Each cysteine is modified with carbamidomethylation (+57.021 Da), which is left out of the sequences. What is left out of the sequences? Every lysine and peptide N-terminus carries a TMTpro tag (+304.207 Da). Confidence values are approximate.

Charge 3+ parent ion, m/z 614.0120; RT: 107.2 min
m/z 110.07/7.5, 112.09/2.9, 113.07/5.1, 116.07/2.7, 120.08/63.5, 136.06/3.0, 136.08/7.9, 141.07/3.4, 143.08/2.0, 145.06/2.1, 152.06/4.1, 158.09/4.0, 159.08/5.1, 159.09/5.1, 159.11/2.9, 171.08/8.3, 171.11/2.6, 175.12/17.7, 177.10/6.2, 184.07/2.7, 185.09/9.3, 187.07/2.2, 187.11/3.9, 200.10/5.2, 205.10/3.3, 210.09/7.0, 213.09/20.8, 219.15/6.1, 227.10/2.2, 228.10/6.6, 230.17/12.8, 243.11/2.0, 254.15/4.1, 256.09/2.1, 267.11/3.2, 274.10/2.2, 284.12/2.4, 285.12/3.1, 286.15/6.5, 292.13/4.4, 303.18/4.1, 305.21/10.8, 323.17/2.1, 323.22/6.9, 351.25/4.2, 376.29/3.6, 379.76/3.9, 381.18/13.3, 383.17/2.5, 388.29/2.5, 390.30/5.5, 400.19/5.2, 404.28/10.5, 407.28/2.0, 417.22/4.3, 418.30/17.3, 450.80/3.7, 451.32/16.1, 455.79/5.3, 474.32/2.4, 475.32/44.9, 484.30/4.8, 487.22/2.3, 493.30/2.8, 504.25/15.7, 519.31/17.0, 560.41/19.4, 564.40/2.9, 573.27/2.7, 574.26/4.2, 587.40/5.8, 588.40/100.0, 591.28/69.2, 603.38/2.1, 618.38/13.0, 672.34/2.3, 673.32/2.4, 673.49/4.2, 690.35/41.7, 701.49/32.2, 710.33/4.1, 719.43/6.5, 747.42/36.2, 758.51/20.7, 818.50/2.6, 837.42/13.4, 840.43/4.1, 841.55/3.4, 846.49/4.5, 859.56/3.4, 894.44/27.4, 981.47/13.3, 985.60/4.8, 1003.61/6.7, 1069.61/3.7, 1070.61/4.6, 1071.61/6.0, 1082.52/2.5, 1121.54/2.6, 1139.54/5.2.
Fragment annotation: imm. R-NH3 112.09, imm. F 120.08, int GT-H2O 141.07, int SG 145.06, y1-NH3 158.09, int GT 159.08, int VS-CO 159.11, int GL 171.11, y1 175.12, int GF-CO 177.10, int VS 187.11, int GF 205.10, int NQ 243.11, y2-NH3 286.15, int SGF 292.13, y2 303.18, cleaved tag 305.21, a1 390.30, y3-NH3 400.19, y3 417.22, b1 418.30, b2 475.32, y4-NH3 487.22, y4 504.25, a3 560.41, y5-H2O 573.27, y5-NH3 574.26, b3 588.40, y5 591.28, y6-H2O 672.34, y6-NH3 673.32, a4 673.49, y6 690.35, b4 701.49, b5 758.51, y7 837.42, b6-H2O 841.55, b6 859.56, y8 894.44, y9 981.47, b8-H2O 985.60, b8 1003.61, y10 1082.52, y11-H2O 1121.54, y11 1139.54
Interpretation: LGLLGTSGFVSSNQR (confident)
Chemical formula: C74[13C]7H135N21[15N]2O25 | Precursor error: -1.8 ppm | Intensity explained: 65% | Backbone bonds with an ion: 14 of 14 | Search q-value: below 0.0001 | Stretches of unproven order: none

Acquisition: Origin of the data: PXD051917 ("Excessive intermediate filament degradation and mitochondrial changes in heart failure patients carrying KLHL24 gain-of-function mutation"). Source species: Homo sapiens. The proteins had been digested by trypsin. Acquisition details: instrument Orbitrap Exploris 480, fragmentation HCD.